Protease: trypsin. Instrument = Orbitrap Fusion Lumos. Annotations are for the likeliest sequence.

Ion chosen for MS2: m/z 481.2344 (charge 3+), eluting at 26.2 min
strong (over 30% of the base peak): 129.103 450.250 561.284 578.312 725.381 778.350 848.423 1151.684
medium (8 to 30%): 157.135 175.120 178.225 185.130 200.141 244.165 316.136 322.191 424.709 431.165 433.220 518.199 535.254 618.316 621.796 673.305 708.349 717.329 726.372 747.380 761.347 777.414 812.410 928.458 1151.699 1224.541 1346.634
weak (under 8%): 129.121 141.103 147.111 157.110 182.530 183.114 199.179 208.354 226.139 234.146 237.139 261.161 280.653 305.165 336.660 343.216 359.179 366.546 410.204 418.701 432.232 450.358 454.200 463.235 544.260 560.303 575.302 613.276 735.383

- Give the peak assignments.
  [(175.120, "y1"), (322.191, "y2"), (450.250, "y3"), (578.312, "y4"), (725.381, "y5"), (812.410, "y6"), (200.141, "b2"), (717.329, "b7"), (157.110, "y1-H2O"), (305.165, "y2-NH3"), (433.220, "y3-NH3"), (560.303, "y4-H2O"), (561.284, "y4-NH3"), (708.349, "y5-NH3"), (183.114, "b2-NH3"), (613.276, "b6-NH3"), (928.458, "b9-CH4SO"), (316.136, "internal PAM[Oxidation]"), (431.165, "internal PAM[Oxidation]D"), (518.199, "internal PAM[Oxidation]DS")]

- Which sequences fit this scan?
  - AKPAM[Oxidation]DSFQQFR 0.98

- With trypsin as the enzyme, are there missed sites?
  Missed cleavages: none.

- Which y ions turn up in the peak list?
  y1, y2, y3, y4, y5 and y6.

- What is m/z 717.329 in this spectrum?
  mz=717.329; ion=b7; description=the first 7 residues (AKPAMDS), charge 1+